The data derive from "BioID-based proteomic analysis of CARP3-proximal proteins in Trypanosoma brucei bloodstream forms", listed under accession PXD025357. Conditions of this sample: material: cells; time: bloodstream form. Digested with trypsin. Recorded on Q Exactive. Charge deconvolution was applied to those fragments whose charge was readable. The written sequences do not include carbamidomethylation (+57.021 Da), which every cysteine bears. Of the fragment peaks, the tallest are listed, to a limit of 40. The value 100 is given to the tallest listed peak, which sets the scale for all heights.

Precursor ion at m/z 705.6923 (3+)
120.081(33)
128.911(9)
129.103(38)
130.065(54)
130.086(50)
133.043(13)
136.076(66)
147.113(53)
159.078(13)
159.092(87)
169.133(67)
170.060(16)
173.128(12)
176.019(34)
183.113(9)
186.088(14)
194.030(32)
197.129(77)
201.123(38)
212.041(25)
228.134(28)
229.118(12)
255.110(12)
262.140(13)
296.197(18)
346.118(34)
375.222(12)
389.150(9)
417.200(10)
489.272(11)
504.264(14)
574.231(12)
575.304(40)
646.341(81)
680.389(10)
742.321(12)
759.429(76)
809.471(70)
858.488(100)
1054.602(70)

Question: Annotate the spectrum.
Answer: 147.113 -> y1 +K; 262.140 -> y2 +D; 375.222 -> y3 +L; 504.264 -> y4 +E; 575.304 -> y5 +A; 646.341 -> y6 +A; 759.429 -> y7 +I; 858.488 -> y8 +V; 1054.602 -> y10 +PV; 186.088 -> b2 +AN; 346.118 -> b3 +C; 574.231 -> b5 +ID; 129.103 -> y1-H2O; 130.086 -> y1-NH3; 169.133 -> internal PV-CO; 197.129 -> internal PV; 201.123 -> internal ID-CO; 229.118 -> internal ID; 296.197 -> internal PVV; 389.150 -> internal CID; 417.200 -> internal IDST; 133.043 -> Imm-C(cam)

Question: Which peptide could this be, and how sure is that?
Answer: {"ANCIDSTLDAPVVIAAELDK": "secure, 99%"}

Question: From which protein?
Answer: rRNA 2'-O-methyltransferase fibrillarin (Tb10.6k15.3160, Q38AL4), residues 244 to 263.

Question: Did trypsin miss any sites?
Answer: No.

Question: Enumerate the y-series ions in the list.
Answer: y1, y2, y3, y4, y5, y6, y7, y8 and y10.